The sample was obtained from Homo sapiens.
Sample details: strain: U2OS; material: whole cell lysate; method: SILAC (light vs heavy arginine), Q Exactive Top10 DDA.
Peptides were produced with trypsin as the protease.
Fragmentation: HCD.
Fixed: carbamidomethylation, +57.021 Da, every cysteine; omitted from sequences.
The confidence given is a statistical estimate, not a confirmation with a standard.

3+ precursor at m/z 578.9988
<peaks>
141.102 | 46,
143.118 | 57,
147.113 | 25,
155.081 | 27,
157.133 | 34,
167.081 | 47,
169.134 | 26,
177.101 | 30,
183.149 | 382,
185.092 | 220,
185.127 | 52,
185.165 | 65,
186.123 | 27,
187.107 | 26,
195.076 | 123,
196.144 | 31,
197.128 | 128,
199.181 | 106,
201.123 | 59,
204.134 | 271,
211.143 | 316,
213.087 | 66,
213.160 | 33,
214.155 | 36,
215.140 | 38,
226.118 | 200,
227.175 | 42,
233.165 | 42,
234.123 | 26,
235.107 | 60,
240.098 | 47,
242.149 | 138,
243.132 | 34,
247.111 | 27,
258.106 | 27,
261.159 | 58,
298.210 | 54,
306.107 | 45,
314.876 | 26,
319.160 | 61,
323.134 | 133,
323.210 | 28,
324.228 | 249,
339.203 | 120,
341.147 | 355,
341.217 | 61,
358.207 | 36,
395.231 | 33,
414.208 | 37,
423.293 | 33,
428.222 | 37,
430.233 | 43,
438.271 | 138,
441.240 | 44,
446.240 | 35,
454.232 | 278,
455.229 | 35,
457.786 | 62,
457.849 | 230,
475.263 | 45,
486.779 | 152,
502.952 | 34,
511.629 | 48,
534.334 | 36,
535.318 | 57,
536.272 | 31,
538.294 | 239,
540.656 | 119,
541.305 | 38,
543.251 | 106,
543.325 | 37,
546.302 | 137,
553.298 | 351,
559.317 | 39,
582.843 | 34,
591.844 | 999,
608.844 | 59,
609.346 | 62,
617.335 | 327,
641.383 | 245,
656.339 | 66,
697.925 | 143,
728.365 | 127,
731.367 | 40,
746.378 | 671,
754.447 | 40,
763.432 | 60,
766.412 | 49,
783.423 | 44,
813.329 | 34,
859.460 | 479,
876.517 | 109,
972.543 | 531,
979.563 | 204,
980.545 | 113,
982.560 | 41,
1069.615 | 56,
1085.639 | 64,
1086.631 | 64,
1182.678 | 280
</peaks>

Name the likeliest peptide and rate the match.
DPQLVPILIEAARN(deam)GK (near certain, 99%)

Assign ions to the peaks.
m/z 591.84: y(11)(2+)
m/z 746.38: y(7)
m/z 972.54: y(9)
m/z 859.46: y(8)
m/z 183.15: internal PI-28
m/z 341.15: b(3)
m/z 553.30: b(5)
m/z 617.34: y(6)
m/z 211.14: internal PI
m/z 1182.68: y(11)
m/z 454.23: b(4)
m/z 204.13: y(2)
m/z 324.23: internal PIL
m/z 641.38: y(12)(2+)
m/z 185.09: a(2)
m/z 226.12: internal PQ
m/z 486.78: y(9)(2+)
m/z 697.93: y(13)(2+)
m/z 242.15: internal QL
m/z 438.27: internal PQLV
m/z 546.30: y(5)
m/z 323.13: b(3)-18
m/z 197.13: internal VP
m/z 728.37: y(7)-18
m/z 195.08: b(2)-18
m/z 339.20: internal PQL
m/z 540.66: y(15)(3+)
m/z 876.52: b(8)
m/z 199.18: internal IL-28
m/z 213.09: b(2)
m/z 185.17: internal LV-28
m/z 1085.64: y(10)
m/z 319.16: y(3)
m/z 341.22: internal QLV
m/z 763.43: b(7)
m/z 475.26: y(4)
m/z 430.23: y(8)(2+)
m/z 227.18: internal IL
m/z 215.14: internal IE-28
m/z 414.21: internal AARN(deam)
m/z 543.33: y(10)(2+)
m/z 428.22: internal EAAR
m/z 214.16: internal QL-28
m/z 243.13: internal IE
m/z 582.84: y(11)-18(2+)
m/z 423.29: internal LVPI
m/z 213.16: internal LV
m/z 536.27: b(5)-17
m/z 186.12: y(2)-18
m/z 169.13: internal VP-28
m/z 187.11: y(2)-17
m/z 147.11: y(1)